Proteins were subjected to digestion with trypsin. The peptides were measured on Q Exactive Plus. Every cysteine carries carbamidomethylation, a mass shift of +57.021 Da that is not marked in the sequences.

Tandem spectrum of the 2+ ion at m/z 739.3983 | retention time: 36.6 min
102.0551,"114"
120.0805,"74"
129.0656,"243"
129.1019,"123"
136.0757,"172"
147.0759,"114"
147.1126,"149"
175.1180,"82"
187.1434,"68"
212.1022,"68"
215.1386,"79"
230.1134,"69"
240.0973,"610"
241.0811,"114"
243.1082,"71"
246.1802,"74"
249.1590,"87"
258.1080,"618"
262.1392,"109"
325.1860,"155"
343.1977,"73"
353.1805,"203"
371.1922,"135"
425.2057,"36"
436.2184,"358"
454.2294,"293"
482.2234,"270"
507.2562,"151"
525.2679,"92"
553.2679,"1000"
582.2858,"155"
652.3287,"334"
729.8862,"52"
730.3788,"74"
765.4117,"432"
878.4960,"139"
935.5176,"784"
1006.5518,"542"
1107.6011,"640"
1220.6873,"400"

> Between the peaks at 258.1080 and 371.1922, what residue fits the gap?
The gap equals 113.0842 and corresponds to leucine or isoleucine (L/I), which has a residue mass of 113.0841.

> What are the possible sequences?
1. EQLTAGIIVAGYDK	0.99

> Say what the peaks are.
147.1126 y1, 262.1392 y2, 425.2057 y3, 482.2234 y4, 652.3287 y6, 765.4117 y7, 878.4960 y8, 935.5176 y9, 1006.5518 y10, 1107.6011 y11, 1220.6873 y12, 258.1080 b2, 371.1922 b3, 129.1019 y1-H2O, 240.0973 b2-H2O, 241.0811 b2-NH3, 353.1805 b3-H2O, 454.2294 b4-H2O, 525.2679 b5-H2O, 582.2858 b6-H2O, 102.0551 a1, 230.1134 a2, 343.1977 a3, 129.0656 int. AG, 187.1434 int. LT-CO, 215.1386 int. LT, 136.0757 imm(Y)

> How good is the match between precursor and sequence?
Theoretical m/z = 739.3985, thus error = -0.2 ppm.

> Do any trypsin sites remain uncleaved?
It has none.

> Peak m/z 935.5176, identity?
m/z 935.5176 is assigned as y9, that is, the last 9 residues (GIIVAGYDK), charge 1+.

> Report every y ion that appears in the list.
y1, y2, y3, y4, y6, y7, y8, y9, y10, y11 and y12.